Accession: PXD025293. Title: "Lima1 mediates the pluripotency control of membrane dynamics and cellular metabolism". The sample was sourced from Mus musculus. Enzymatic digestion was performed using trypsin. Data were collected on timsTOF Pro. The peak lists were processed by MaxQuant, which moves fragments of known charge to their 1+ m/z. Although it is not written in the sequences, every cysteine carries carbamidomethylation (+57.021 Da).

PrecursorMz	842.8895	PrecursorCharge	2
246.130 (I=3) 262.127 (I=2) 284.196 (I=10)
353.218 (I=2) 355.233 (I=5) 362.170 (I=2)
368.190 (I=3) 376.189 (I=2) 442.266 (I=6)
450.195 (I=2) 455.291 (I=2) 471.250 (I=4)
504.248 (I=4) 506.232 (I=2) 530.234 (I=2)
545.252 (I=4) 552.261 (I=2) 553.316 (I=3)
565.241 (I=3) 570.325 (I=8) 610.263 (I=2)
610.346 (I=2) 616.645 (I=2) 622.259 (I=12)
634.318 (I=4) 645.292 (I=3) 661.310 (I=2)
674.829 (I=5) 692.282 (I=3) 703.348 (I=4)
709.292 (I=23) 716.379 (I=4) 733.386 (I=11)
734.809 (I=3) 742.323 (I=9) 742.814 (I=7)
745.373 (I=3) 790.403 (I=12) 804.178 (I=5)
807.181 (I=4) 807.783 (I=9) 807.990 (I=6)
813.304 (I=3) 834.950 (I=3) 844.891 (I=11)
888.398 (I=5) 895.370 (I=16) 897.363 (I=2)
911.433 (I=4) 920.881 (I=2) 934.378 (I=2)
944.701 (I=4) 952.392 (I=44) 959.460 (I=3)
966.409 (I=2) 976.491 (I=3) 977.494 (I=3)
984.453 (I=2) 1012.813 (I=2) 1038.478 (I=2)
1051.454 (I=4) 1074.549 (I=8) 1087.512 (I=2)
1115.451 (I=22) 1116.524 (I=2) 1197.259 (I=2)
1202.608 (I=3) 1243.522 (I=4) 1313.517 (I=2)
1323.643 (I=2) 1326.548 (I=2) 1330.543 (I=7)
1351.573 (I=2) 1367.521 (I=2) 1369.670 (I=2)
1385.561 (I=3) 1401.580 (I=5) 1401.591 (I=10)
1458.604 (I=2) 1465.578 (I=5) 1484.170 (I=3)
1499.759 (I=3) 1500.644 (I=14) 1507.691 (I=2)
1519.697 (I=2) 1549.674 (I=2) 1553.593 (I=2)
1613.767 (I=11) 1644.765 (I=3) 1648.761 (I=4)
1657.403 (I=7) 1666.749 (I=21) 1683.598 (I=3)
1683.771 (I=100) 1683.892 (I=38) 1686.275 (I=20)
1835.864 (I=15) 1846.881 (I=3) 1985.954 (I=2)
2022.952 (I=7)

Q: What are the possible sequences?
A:
1. ALVASQYGWSGNM(+15.99)ER [99%]

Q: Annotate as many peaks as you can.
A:
952.39	y_8
709.29	y_6
1115.45	y_9
895.37	y_7
1500.64	y_13
790.40	b_8
622.26	y_5
733.39	b_7
284.20	b_3
742.32	y_13-NH3 2+
570.33	b_6
1330.54	y_11
442.27	b_5
1401.58	y_12
355.23	b_4
888.40	y_8-CH4SO
1051.45	y_9-CH4SO
1243.52	y_10
565.24	y_4
692.28	y_12-H2O 2+
959.46	b_9-NH3
645.29	y_6-CH4SO
976.49	b_9
934.38	y_8-H2O
450.20	int. ASQY
1313.52	y_11-NH3

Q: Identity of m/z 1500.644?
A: m/z 1500.644 is assigned as y_13, that is, the last 13 residues (VASQYGWSGNMER), charge 1+.